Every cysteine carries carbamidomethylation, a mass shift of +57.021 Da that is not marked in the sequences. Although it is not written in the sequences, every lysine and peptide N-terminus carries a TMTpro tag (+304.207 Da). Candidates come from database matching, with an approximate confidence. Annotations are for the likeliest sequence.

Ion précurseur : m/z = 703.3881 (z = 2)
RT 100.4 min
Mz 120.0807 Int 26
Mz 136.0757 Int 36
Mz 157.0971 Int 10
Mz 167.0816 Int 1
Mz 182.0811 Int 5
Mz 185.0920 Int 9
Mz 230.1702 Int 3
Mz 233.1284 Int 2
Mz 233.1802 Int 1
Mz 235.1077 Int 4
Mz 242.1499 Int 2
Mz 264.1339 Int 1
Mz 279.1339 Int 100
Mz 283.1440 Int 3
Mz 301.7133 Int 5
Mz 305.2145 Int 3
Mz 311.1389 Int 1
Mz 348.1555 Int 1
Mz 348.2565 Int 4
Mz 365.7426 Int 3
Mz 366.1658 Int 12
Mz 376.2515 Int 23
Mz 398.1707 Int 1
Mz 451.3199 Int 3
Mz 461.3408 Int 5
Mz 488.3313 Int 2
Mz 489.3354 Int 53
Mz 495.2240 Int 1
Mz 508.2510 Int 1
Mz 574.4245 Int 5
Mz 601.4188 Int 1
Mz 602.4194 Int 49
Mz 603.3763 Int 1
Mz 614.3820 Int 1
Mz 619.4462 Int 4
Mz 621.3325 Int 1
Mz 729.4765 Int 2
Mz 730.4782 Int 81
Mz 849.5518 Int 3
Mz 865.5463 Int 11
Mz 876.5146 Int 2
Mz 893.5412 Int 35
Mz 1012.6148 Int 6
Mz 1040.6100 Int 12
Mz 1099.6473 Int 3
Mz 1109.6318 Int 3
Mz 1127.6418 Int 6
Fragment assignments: y2 at 279.1339, b4 at 730.4782, b2 at 489.3354, b3 at 602.4194, imm. Y at 136.0757, b5 at 893.5412, imm. F at 120.0807, b1 at 376.2515, y3 at 366.1658, b6 at 1040.6100, a5 at 865.5463, internal SP-CO at 157.0971, internal SP at 185.0920, a6 at 1012.6148, b7 at 1127.6418, a3 at 574.4245, y1 at 182.0811, a2 at 461.3408, a1 at 348.2565, internal FS at 235.1077, internal YF-CO at 283.1440, tag ion at 305.2145, b7-H2O at 1109.6318, a7 at 1099.6473, internal IQ at 242.1499, b5-NH3 at 876.5146, y3-H2O at 348.1555, internal YFS at 398.1707, y4-H2O at 495.2240, internal YF at 311.1389, internal SP-H2O at 167.0816
Peptide call: ALIQYFSPY [0.99]
Share of listed intensity explained: 94%
Backbone bonds with an ion: 8 of 8
Protein match: COP9 signalosome complex subunit 1 (Gps1, P97834)
Position in protein: 353-361
Residues the ladder does not order: none

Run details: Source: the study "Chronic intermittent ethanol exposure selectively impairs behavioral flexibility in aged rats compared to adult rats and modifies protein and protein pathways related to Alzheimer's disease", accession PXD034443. The analysed material came from Rattus norvegicus. Experimental condition: material: hippocampus; time: young adult (8 weeks old at start); tmt mix: ethanol gavage and water gavage rats; fraction: 19. The enzyme used for digestion was trypsin. Data were collected on Q Exactive HF.